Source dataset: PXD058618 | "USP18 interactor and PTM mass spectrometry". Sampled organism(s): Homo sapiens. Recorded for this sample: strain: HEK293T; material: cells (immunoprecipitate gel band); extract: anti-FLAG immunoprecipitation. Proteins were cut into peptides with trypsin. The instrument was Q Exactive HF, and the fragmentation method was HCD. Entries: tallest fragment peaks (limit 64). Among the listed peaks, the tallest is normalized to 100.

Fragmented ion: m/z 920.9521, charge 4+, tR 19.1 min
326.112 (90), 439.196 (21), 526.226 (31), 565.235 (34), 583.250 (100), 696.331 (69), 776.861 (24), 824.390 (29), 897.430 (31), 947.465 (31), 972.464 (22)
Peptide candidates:
- SLQHQEQLEDSKELQPVVSHQETSVGALGSLC[Trioxidation]R (prob. 0.40)
- anything else (prob. 0.60)
Measured neutral mass: 3679.779 Da
Fragment annotation:
326.112 90 y2
439.196 21 y3
526.226 31 y4
565.235 34 y5-H2O
583.250 100 y5
696.331 69 y6
776.861 24 b13++
824.390 29 y8
897.430 31 b15++
947.465 31 b8-NH3
972.464 22 none